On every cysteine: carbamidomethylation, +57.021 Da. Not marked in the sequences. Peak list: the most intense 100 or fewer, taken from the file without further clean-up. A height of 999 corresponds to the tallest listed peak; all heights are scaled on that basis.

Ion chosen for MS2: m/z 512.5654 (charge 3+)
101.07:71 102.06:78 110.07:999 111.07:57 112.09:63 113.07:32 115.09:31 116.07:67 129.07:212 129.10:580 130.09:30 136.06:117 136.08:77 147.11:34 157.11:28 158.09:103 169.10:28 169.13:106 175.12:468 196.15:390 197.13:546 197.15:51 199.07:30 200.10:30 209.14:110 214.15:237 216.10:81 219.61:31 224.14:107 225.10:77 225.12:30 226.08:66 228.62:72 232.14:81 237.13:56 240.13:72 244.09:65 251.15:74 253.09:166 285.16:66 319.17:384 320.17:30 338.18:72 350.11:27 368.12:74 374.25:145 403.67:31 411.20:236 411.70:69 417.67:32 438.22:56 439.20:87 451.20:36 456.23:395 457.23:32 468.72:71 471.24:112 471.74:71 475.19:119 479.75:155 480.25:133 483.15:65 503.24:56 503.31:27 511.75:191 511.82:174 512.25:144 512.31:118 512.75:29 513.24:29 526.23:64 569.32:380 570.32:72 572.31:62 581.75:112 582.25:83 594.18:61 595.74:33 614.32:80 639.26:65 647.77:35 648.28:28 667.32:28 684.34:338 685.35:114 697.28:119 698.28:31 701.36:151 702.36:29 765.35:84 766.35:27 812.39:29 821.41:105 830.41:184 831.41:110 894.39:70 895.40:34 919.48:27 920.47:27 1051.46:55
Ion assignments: 175.12 y1, 232.14 y2, 319.17 y3, 456.23 y4, 228.62 y4(2+), 569.32 y5, 285.16 y5(2+), 684.34 y6, 821.41 y7, 411.20 y7(2+), 468.72 y8(2+), 1051.46 y9, 526.23 y9(2+), 647.77 y11(2+), 157.11 y1-H2O, 158.09 y1-NH3, 438.22 y4-H2O, 219.61 y4-H2O(2+), 667.32 y6-NH3, 581.75 y10-H2O(2+), 639.26 y11-NH3(2+), 224.14 b2-H2O, 225.12 b2-NH3, 338.18 b3-H2O, 697.28 b6-H2O, 417.67 b7-H2O(2+), 475.19 b8-H2O(2+), 101.07 a1, 214.15 a2, 216.10 internal-NE-CO, 225.10 internal-HS, 226.08 internal-NE-H2O, 244.09 internal-NE, 251.15 internal-LH, 253.09 internal-DH, 368.12 internal-DDH, 483.15 internal-DDHD, 102.06 imm E, 110.07 imm H, 112.09 imm R-NH3, 111.07 imm H+i, 320.17 y3+i, 411.70 y7(2+)+i, 457.23 y4+i, 570.32 y5+i, 582.25 y10-H2O(2+)+i, 648.28 y11(2+)+i, 685.35 y6+i, 698.28 b6-H2O+i
Match: QINEDDHDLHSGR [0.99]
Precursor error: -1.1 ppm | Cleavages seen: 10 of 12 | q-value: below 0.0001 | From protein: mRNA processing protein (NCU00395, Q7RYR5)

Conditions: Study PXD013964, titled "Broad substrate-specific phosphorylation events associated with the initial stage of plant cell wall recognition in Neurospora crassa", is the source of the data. This one is from Neurospora crassa. Sample conditions: strain: FGSC 2489; genotype: wild type; medium: Vogel's salts, pre-grown on 2% sucrose; treatment: cellobiose; dose: 0.5%; time: 2 minute. The proteins had been digested by trypsin. Recorded on Q Exactive.